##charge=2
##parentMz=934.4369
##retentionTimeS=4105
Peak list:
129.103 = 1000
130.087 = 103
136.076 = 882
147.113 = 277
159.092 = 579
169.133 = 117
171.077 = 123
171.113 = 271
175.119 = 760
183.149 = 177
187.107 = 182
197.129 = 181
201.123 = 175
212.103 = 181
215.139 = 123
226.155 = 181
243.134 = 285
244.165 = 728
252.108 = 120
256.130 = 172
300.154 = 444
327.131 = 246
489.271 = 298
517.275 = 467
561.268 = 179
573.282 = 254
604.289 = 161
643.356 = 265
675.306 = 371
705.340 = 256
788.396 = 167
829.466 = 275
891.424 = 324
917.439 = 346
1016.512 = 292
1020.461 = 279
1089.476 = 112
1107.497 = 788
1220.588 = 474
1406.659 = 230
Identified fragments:
147.113: y(1) +K
244.165: y(2) +P
489.271: y(5) +SGT
604.289: y(6) +D
705.340: y(7) +T
891.424: y(8) +W
1020.461: y(9) +E
1107.497: y(10) +S
1220.588: y(11) +L
1406.659: y(12) +W
187.107: b(2) +VS
129.103: y(1)-H2O
130.087: y(1)-NH3
226.155: y(2)-H2O
1089.476: y(10)-H2O
256.130: b(3)-H2O
159.092: W immonium
Plausible peptides:
  VSSSTWLSEWTDSGTPK, probability 0.99
Theoretical neutral mass: 1866.8636 Da | Share of listed intensity explained: 48% | Bonds covered: 11 of 16 | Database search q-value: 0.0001 | Precursor neutral mass: 1866.859 Da

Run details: Sample origin: Arabidopsis thaliana. Recorded for this sample: strain: Col-0; material: roots; treatment: naphthyl acetic acid; dose: 5 µM; time: 3 days after treatment (17 days growth); medium: 0.3x Murashige and Skoog, 1% sucrose, liquid; extract: anti-GFP co-immunoprecipitation of crosslinked microsomes. Protease for the digest: trypsin. Run on Q Exactive.